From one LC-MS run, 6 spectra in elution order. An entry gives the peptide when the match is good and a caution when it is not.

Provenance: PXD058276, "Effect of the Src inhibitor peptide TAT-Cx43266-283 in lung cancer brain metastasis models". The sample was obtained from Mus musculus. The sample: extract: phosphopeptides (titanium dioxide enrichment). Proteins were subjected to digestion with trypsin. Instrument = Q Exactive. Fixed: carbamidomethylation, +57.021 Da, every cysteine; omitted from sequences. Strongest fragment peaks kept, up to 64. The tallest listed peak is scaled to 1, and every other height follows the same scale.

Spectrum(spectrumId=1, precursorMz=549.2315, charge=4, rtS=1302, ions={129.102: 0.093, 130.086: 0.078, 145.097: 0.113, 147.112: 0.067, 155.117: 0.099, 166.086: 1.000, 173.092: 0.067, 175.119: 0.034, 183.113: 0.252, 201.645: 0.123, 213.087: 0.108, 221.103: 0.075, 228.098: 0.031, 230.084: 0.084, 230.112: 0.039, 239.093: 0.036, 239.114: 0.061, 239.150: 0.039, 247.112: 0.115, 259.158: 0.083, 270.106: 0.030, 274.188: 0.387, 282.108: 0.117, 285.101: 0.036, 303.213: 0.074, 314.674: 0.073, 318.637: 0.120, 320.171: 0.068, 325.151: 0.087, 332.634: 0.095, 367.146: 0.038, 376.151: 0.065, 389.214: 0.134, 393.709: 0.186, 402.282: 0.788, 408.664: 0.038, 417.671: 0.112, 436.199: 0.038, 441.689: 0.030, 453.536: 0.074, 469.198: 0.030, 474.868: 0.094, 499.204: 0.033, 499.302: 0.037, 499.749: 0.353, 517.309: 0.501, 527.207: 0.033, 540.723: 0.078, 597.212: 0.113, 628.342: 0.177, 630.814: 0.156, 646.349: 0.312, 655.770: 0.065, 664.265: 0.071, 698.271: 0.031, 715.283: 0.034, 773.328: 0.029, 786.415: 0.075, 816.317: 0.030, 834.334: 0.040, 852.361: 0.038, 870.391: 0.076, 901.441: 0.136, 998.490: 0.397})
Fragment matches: y1 at 147.11; y2 at 303.21; y3 at 402.28; y3++ at 201.65; y4 at 517.31; y4++ at 259.16; y5 at 646.35; b2 at 247.11; b8++ at 499.20; b11++ at 655.77; y1-H2O at 129.10; y1-NH3 at 130.09; y4-H2O at 499.30; y5-H2O at 628.34; y5-H2O++ at 314.67; y7-H3PO4 at 786.42; y7-H3PO4++ at 393.71; y8-H3PO4 at 901.44; y9-H3PO4 at 998.49; y9-H3PO4++ at 499.75; b2-CH4SO at 183.11; b3-CH4SO at 320.17; b9-H2O++ at 540.72; int. PD at 213.09; int. HT-H2O at 221.10; int. TQ at 230.11; int. HT at 239.11; int. M(ox)H at 285.10; int. HTQC at 527.21
Sequence: VM(ox)HTQCHSTPDS(ph)AEDVRK
Estimated confidence: 99%

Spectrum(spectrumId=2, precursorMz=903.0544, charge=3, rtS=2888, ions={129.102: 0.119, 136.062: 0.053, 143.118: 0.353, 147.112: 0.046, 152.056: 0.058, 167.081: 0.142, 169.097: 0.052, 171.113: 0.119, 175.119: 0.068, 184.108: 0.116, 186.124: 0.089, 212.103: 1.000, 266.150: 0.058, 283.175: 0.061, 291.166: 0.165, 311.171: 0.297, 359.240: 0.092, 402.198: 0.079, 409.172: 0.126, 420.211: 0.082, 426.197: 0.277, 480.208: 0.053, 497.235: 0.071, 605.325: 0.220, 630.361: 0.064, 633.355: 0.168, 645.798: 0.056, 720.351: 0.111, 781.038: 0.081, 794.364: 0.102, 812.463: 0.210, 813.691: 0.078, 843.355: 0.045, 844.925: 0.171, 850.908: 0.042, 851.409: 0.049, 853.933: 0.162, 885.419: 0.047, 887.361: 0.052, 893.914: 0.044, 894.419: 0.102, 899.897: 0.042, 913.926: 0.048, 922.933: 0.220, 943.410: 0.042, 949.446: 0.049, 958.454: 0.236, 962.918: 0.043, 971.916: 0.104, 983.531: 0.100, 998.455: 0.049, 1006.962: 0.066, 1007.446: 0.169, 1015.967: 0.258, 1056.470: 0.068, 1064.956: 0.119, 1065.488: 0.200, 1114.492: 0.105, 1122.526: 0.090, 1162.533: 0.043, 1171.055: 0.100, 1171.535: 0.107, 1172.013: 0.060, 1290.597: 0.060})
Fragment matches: y1 at 147.11; y3 at 291.17; y4 at 420.21; y6 at 605.33; y7 at 720.35; b2 at 171.11; y1-H2O at 129.10; y2-H2O at 186.12; y4-H2O at 402.20; y12-H3PO4 at 1290.60; y12-H3PO4++ at 645.80; y15-H3PO4++ at 843.36; y16-H3PO4++ at 899.90; y17-H3PO4++ at 943.41; y18-H3PO4++ at 971.92; y19-H3PO4++ at 1007.45; y20-H3PO4++ at 1064.96; y21-H3PO4++ at 1114.49; b9-NH3 at 794.36; a2 at 143.12; int. VPN at 311.17; int. PNVD at 426.20; int. PNVDA at 497.24
Sequence: AVPNVDAGSIIS(ph)DTERS(ph)DDGKESGK
Estimated confidence: 75%
Next best: AVPNVDAGSIIS(ph)DT(ph)ERSDDGKESGK, probability 25%
Same sequence; the site is what is uncertain.

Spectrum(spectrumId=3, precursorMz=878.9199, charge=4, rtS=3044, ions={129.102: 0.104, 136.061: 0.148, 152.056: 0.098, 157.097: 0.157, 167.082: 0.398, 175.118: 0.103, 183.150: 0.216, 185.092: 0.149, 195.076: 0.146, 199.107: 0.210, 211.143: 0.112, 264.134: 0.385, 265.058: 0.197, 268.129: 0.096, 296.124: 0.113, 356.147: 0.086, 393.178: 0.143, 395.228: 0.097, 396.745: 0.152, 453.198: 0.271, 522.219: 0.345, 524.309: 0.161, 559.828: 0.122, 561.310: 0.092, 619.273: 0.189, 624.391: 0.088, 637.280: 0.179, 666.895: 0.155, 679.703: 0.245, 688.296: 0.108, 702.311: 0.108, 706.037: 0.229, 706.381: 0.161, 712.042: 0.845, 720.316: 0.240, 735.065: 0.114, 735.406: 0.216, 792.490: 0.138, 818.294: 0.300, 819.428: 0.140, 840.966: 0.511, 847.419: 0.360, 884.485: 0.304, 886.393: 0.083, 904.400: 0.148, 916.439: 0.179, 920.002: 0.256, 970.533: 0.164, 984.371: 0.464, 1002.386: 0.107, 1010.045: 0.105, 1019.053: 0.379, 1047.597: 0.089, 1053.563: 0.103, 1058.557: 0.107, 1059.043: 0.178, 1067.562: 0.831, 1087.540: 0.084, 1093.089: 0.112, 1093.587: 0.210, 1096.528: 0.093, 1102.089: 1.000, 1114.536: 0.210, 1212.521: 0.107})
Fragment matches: y1 at 175.12; y5 at 624.39; y7 at 792.49; y7++ at 396.75; y10 at 1047.60; y10++ at 524.31; y11++ at 559.83; y13++ at 666.90; y16++ at 840.97; y17++ at 884.49; y18++ at 920.00; y19++ at 970.53; y20++ at 1019.05; y20+++ at 679.70; b2 at 199.11; b7 at 818.29; b9 at 1002.39; b11 at 1212.52; y20-H2O++ at 1010.05; y21-H3PO4++ at 1053.56; y22-H3PO4++ at 1102.09; b3-H3PO4 at 268.13; b7-H3PO4 at 720.32; b9-H3PO4 at 904.40; b9-H2O at 984.37; b11-H3PO4 at 1114.54; int. PS-CO at 157.10; int. PS-H2O at 167.08; int. PL-CO at 183.15; int. PS at 185.09; int. PL at 211.14; int. PS(ph) at 265.06; int. PEE at 356.15; int. PSPL at 395.23; int. PPEE at 453.20; int. PPEEPS at 637.28
Sequence: TPS(ph)PPEEPSPLPS(ph)PTASPNHTLAPASPAPVRPR
Estimated confidence: 90%

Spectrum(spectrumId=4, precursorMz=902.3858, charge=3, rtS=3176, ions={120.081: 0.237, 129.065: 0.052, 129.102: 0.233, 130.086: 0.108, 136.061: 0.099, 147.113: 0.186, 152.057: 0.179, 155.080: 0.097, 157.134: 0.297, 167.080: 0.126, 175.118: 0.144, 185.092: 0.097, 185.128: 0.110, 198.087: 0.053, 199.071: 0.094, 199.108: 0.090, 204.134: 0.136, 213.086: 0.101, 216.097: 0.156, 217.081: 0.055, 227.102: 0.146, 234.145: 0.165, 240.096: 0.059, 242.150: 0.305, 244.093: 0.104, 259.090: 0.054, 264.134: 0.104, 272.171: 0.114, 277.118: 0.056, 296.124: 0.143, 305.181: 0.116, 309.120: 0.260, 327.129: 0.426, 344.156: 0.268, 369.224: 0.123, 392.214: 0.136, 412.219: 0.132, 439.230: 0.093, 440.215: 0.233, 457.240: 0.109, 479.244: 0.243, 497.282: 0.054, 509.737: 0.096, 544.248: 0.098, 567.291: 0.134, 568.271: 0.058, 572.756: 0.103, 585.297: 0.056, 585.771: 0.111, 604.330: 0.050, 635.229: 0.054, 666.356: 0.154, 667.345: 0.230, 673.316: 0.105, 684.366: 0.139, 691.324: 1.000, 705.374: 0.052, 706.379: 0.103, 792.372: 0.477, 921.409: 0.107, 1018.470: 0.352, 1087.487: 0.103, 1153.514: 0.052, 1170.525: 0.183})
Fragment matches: y1 at 147.11; y2 at 234.15; y3 at 305.18; y4 at 392.21; y5 at 479.24; y7 at 691.32; y8 at 792.37; y9 at 921.41; y10 at 1018.47; y10++ at 509.74; b2 at 216.10; b3 at 344.16; b4 at 457.24; b5 at 585.30; b6 at 684.37; y1-H2O at 129.10; y1-NH3 at 130.09; y7-H2O at 673.32; y11-H3PO4 at 1087.49; y11-H3PO4++ at 544.25; b2-H2O at 198.09; b2-NH3 at 199.07; b3-NH3 at 327.13; b4-H2O at 439.23; b4-NH3 at 440.22; b5-H2O at 567.29; b5-NH3 at 568.27; b6-H2O at 666.36; b6-NH3 at 667.35; int. GA at 129.07; int. PD-CO at 185.09; int. TP at 199.11; int. PD at 213.09; int. DT at 217.08; int. PE at 227.10; int. QI at 242.15; int. DGA at 244.09; int. FE at 277.12; Imm-F at 120.08
Sequence: QSQIQVFEDGADTTS(ph)PETPDSSASK
Estimated confidence: 98%

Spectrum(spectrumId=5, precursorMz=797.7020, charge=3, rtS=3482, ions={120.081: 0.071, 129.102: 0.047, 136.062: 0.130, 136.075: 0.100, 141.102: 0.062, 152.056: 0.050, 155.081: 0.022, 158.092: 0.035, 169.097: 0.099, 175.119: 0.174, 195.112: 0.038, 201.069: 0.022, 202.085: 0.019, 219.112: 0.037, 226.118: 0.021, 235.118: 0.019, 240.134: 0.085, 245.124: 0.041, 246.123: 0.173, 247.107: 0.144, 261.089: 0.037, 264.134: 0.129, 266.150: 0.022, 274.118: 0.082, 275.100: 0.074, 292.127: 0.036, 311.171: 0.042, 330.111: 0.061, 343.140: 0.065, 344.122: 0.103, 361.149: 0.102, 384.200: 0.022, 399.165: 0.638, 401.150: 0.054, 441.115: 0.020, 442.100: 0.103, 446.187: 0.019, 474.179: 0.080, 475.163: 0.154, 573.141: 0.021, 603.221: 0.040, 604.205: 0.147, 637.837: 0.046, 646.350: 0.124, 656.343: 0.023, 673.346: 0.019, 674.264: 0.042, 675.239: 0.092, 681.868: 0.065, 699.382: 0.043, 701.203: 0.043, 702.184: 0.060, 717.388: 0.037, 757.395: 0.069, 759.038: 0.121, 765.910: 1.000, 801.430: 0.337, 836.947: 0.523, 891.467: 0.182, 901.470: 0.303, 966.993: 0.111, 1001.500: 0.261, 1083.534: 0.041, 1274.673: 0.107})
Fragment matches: y1 at 175.12; y8 at 891.47; y11++ at 646.35; y12++ at 681.87; y13++ at 717.39; y14++ at 765.91; y15++ at 801.43; y16++ at 836.95; y17++ at 901.47; y18++ at 966.99; b2 at 292.13; y1-NH3 at 158.09; y2-NH3 at 245.12; y11-NH3 at 1274.67; y11-NH3++ at 637.84; y12-NH3++ at 673.35; y14-NH3++ at 757.40; y19-H3PO4++ at 1001.50; b2-H2O at 274.12; b2-NH3 at 275.10; b3-H3PO4 at 361.15; b3-H2O at 441.12; b3-NH3 at 442.10; b4-NH3 at 573.14; b5-H2O at 701.20; b5-NH3 at 702.18; a2 at 264.13; int. AP-CO at 141.10; int. AP at 169.10; int. AAP at 240.13; int. ME at 261.09; int. AAPA at 311.17; Imm-F at 120.08; Imm-Y at 136.08
Sequence: QYS(ph)MEAAPAAPFRPSQGFLSR
Estimated confidence: 99%

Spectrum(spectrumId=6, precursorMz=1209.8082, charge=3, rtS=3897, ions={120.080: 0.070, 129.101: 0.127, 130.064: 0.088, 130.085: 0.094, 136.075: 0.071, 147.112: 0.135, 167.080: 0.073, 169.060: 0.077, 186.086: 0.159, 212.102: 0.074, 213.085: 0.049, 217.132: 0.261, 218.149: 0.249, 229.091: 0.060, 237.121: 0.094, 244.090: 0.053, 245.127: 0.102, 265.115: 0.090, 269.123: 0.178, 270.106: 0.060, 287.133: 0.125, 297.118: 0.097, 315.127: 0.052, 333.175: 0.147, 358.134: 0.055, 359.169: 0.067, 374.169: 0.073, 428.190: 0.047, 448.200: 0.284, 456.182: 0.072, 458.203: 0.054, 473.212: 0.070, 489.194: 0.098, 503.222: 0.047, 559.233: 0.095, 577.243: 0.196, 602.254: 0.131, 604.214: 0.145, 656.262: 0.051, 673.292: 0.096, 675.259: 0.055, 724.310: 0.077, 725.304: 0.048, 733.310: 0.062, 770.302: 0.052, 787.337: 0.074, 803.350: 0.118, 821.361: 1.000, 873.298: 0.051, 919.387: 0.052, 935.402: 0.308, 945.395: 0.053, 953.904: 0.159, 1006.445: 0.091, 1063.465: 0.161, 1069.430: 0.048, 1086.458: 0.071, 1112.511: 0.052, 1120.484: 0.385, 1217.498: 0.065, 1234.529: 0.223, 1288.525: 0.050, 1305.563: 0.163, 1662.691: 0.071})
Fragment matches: y1 at 147.11; y2 at 218.15; y3 at 333.18; y4 at 448.20; y5 at 577.24; y6 at 724.31; y7 at 821.36; y8 at 935.40; y9 at 1006.45; y10 at 1063.47; y11 at 1120.48; y12 at 1234.53; y13 at 1305.56; y17 at 1662.69; y19++ at 953.90; b2 at 186.09; b3 at 287.13; y1-H2O at 129.10; y1-NH3 at 130.09; y5-H2O at 559.23; y12-NH3 at 1217.50; y13-NH3 at 1288.53; y19-NH3++ at 945.40; b2-NH3 at 169.06; b3-H2O at 269.12; b3-NH3 at 270.11; b5-H2O at 503.22; b7-H3PO4 at 733.31; b8-H3PO4 at 919.39; int. NP at 212.10; int. PF-CO at 217.13; int. GGN at 229.09; int. TY-CO at 237.12; int. NE at 244.09; int. PF at 245.13; int. TY at 265.12; int. NEA-H2O at 297.12; int. NEA at 315.13; int. GGNE at 358.13; int. NPF at 359.17; int. PFE at 374.17; int. PFGGN at 473.21; int. PFED at 489.19; int. PFGGNE at 602.25; int. PFEDDA at 675.26; Imm-F at 120.08; Imm-Y at 136.08
Sequence: GQTYAT(ph)EWSDDESGNPFGGNEANGGANPFEDDAK
Estimated confidence: 50%
Next best: GQTYATEWS(ph)DDESGNPFGGNEANGGANPFEDDAK, probability 25%; GQTYATEWSDDES(ph)GNPFGGNEANGGANPFEDDAK, probability 20%
Same sequence; the site is what is uncertain.